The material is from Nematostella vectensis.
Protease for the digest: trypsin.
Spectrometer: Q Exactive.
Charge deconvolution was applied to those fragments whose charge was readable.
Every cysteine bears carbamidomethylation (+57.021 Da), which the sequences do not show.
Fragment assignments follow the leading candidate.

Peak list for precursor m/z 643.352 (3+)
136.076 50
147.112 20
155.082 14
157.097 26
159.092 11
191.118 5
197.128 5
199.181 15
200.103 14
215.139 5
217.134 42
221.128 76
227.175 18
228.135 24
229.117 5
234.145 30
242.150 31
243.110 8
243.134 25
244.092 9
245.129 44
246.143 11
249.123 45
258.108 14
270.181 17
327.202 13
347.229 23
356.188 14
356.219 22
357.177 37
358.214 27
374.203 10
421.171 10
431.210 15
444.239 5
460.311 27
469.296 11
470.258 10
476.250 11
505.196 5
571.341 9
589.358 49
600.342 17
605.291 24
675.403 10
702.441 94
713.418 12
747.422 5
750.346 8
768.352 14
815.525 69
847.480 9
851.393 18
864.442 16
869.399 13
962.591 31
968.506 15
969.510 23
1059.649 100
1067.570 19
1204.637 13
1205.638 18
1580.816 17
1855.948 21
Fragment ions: 1059.649 = y9+ | 702.441 = y6+ | 221.128 = a2+ | 815.525 = y7+ | 136.076 = imm Y | 589.358 = y5+ | 249.123 = b2+ | 245.129 = PF internal | 217.134 = PF-CO internal | 357.177 = VQE internal | 962.591 = y8+ | 234.145 = y2+ | 358.214 = PFI internal | 460.311 = y4+ | 243.134 = IE internal | 228.135 = VQ internal | 605.291 = b5+ | 347.229 = y3+ | 356.219 = IIE internal | 147.112 = y1+ | 851.393 = b7-H2O+ | 227.175 = II internal | 600.342 = PFIIE internal | 199.181 = II-CO internal | 768.352 = b6+ | 258.108 = QE internal | 869.399 = b7+ | 713.418 = PFIIEI internal | 476.250 = b4+ | 421.171 = QEY internal | 571.341 = y5-H2O+ | 750.346 = b6-H2O+ | 215.139 = IE-CO internal
Possible identities:
1) TFVQEYTPFIIEILSK: very strong
Molecular formula: C93H142N18O26; Intensity explained: 72%; Bond coverage: 13 of 15; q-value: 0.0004; Protein match: Prosaposin (NEMVEDRAFT_v1g233046, A7SDD7); Species: Nematostella vectensis; Residues the ladder does not order: T1-F2, V3-Q4